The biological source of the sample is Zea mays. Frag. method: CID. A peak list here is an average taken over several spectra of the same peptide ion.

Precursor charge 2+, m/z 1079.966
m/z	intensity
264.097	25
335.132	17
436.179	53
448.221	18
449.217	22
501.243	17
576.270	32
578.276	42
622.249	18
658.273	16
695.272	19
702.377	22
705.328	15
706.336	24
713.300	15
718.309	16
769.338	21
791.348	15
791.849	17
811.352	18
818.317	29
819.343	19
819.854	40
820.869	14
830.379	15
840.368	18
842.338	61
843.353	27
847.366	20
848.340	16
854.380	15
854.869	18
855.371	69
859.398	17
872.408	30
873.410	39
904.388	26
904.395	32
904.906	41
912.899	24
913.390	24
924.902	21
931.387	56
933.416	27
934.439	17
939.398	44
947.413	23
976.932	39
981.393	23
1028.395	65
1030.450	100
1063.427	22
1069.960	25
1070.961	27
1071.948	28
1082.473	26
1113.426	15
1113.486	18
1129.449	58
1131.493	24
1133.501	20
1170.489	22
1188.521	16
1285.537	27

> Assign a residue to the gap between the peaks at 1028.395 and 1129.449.
That is a gap of 101.054, so it matches threonine (T) (residue mass 101.048).

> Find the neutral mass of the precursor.
With 1.00728 as the proton mass, (m/z − 1.00728) × 2 = 2157.917 Da.

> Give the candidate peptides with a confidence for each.
* VVDSPC[Carbamidomethyl]C[Carbamidomethyl]LVTGEYGWTANM (prob. 99%)

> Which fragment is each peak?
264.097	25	y2+
335.132	17	y3+
436.179	53	y4+
448.221	18	?
449.217	22	?
501.243	17	?
576.270	32	?
578.276	42	?
622.249	18	y5+
658.273	16	b6+
695.272	19	?
702.377	22	?
705.328	15	?
706.336	24	?
713.300	15	?
718.309	16	?
769.338	21	?
791.348	15	?
791.849	17	?
811.352	18	?
818.317	29	b7+
819.343	19	?
819.854	40	?
820.869	14	?
830.379	15	?
840.368	18	?
842.338	61	y7+
843.353	27	y7+ isotope
847.366	20	?
848.340	16	?
854.380	15	?
854.869	18	?
855.371	69	?
859.398	17	?
872.408	30	?
873.410	39	?
904.388	26	?
904.395	32	?
904.906	41	?
912.899	24	?
913.390	24	b8-H2O+
924.902	21	?
931.387	56	b8+
933.416	27	?
934.439	17	?
939.398	44	?
947.413	23	?
976.932	39	?
981.393	23	?
1028.395	65	y9+
1030.450	100	b9+
1063.427	22	?
1069.960	25	?
1070.961	27	precursor-H2O++
1071.948	28	?
1082.473	26	?
1113.426	15	?
1113.486	18	b10-H2O+
1129.449	58	y10+
1131.493	24	b10+
1133.501	20	?
1170.489	22	b11-H2O+
1188.521	16	b11+
1285.537	27	?

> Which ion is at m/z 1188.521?
Peak at m/z 1188.521, assigned b11+: the first 11 residues (VVDSPCCLVTG), charge 1+.

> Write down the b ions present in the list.
b6, b7, b8, b9, b10 and b11.